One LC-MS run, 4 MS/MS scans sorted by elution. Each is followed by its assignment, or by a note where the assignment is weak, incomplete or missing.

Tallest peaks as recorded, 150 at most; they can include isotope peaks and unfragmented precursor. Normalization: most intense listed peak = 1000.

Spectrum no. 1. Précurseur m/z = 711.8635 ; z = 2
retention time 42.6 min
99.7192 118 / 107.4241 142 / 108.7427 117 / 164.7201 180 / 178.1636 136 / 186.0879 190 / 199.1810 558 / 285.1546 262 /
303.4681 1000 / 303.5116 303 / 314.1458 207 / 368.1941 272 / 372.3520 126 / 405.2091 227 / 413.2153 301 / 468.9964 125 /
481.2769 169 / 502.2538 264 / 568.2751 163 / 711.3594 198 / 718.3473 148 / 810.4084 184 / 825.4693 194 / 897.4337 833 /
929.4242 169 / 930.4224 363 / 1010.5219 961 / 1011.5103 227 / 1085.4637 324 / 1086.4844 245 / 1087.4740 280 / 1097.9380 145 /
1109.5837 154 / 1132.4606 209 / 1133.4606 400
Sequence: AGANVISLQ[+0.9840]YGSNK (prob. 0.85)
Modifications: deamidation on Q9 | Elemental formula: C61H99N17O22 | Calculated mass: 1421.7151 Da
What each peak is:
285.15,int ANV
314.15,b4
405.21,y4
413.22,b5
568.28,y5
810.41,y7
897.43,y8
1010.52,y9
1109.58,y10

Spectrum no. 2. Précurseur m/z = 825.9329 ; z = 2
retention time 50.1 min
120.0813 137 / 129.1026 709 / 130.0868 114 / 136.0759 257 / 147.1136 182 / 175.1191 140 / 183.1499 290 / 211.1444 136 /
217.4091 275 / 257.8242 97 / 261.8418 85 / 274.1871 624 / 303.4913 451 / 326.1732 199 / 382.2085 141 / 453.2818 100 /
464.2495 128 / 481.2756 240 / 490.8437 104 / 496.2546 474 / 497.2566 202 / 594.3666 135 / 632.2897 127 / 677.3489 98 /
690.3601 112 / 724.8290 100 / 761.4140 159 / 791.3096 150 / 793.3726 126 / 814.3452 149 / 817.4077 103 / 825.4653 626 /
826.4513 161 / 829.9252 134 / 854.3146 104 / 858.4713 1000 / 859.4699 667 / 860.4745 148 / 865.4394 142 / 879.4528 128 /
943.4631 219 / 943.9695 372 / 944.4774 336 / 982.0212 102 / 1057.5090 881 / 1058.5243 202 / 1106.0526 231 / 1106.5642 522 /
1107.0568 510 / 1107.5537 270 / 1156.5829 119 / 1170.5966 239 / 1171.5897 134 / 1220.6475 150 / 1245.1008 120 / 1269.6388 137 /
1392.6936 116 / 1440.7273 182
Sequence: PLGNVIPTEDIEEPK (prob. 0.90)
Modifications: none | Elemental formula: C73H119N17O26 | Calculated mass: 1649.8512 Da
What each peak is:
129.10,y1-H2O
130.09,y1-NH3
147.11,y1
183.15,a2
211.14,b2
382.21,b4
453.28,a5
464.25,b5-NH3
481.28,b5
594.37,b6
1057.51,y9
1170.60,y10
1171.59,y10 iso1
1440.73,y13

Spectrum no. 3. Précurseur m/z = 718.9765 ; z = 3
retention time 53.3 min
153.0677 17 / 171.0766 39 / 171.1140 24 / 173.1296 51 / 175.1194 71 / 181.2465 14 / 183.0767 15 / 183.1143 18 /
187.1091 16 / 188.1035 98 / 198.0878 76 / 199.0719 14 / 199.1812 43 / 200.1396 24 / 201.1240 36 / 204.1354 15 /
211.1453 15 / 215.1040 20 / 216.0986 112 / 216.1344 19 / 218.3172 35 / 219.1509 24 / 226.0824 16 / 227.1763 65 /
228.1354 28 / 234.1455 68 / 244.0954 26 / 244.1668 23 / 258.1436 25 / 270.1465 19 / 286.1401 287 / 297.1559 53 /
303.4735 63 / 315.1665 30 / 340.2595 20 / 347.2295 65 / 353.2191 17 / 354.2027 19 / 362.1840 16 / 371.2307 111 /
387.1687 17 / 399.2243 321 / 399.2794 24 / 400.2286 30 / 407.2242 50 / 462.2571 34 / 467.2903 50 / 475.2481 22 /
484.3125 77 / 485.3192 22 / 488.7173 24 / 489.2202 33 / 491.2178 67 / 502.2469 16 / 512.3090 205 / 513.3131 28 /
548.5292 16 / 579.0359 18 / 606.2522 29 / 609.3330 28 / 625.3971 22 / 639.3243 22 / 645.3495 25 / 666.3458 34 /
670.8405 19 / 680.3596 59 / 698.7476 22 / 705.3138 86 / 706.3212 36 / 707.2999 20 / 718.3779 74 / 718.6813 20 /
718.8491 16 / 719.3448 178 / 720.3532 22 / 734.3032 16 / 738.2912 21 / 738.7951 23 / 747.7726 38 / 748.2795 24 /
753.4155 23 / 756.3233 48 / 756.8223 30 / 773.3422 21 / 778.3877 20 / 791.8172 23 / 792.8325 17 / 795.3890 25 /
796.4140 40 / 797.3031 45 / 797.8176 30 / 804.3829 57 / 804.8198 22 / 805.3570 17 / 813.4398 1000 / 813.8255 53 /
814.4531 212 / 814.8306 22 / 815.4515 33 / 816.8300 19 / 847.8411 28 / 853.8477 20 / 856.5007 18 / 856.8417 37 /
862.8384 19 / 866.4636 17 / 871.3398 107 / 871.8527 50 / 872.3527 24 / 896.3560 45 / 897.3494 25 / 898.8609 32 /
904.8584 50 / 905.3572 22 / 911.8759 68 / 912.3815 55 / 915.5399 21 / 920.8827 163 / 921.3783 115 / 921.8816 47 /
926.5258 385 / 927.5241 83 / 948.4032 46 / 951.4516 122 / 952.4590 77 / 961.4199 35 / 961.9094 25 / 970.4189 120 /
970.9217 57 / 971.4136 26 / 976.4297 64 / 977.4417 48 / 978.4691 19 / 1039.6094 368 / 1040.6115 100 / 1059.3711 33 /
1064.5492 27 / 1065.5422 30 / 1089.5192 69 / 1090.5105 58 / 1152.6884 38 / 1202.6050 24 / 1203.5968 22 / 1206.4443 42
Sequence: NTVVDDSQTAYQDAFDISK, carrying a calcium ion in place of two protons (+37.947 Da) at an undetermined site (prob. 0.90)
What each peak is:
188.10,a2
198.09,b2-H2O
199.07,b2-NH3
216.10,b2
216.13,y2-H2O
234.15,y2
297.16,b3-H2O
315.17,b3
347.23,y3
462.26,y4
680.36,y6
756.32,y13(2+)
756.82,y13(2+) iso1
862.84,y15-NH3(2+)
871.34,y15(2+)
911.88,y16-H2O(2+)
912.38,y16-H2O(2+) iso1
920.88,y16(2+)
921.38,y16(2+) iso1
921.88,y16(2+) iso2
961.42,y17-H2O(2+)
961.91,y17-NH3(2+)
970.42,y17(2+)
970.92,y17(2+) iso1

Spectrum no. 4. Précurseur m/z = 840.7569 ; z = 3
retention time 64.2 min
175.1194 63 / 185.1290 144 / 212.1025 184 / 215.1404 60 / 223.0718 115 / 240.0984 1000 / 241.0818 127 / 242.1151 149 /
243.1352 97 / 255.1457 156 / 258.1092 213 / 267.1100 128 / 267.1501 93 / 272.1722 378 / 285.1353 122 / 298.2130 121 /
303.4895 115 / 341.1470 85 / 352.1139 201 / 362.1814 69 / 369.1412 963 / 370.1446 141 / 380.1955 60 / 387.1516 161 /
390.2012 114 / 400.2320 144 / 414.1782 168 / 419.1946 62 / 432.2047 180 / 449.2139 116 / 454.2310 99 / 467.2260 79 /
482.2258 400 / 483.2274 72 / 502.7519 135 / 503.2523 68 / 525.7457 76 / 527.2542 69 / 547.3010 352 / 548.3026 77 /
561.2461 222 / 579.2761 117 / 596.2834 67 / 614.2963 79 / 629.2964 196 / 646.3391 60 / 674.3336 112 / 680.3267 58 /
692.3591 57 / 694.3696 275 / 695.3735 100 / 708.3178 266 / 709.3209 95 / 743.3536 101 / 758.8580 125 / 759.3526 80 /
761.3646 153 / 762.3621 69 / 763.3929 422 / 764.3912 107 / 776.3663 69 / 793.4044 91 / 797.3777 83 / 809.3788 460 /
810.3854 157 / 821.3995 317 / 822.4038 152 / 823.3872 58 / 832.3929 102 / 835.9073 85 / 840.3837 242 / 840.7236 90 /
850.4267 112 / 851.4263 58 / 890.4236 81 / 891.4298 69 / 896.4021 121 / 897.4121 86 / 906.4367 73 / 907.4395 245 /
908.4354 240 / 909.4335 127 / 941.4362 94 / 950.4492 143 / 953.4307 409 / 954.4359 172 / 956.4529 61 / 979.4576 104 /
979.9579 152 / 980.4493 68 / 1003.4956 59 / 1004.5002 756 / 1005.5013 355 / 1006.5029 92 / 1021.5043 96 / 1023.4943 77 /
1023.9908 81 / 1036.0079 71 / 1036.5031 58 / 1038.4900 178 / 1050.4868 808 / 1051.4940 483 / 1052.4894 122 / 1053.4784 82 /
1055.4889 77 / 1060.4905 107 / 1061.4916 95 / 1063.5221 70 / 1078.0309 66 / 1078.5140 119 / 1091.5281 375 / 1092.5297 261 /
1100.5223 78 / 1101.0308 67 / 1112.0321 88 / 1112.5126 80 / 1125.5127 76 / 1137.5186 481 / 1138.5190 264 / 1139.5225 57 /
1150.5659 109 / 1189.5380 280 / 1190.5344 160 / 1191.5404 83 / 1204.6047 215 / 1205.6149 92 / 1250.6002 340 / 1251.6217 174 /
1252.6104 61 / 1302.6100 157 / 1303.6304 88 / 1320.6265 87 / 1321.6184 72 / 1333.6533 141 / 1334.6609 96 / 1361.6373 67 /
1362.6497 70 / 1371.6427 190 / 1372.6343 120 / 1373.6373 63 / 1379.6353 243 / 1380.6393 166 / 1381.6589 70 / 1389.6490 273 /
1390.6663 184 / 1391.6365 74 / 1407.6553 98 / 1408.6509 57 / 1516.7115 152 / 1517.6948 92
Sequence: unidentified

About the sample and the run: In terms of species, the sample is from Drosophila melanogaster. Cells were separated with a subcellular protein fractionation kit with an adapted MNase step, then digested by iST with SP3. Peptides were run on nanoLC C18 with a 50-min gradient and DDA on a Q Exactive HF or Orbitrap Exploris 480. Experimental condition: material: cultured cells; medium: Schneider's Drosophila medium; time: 48 h. The protease used was trypsin. Instrument: Q Exactive HF (fragmentation by HCD).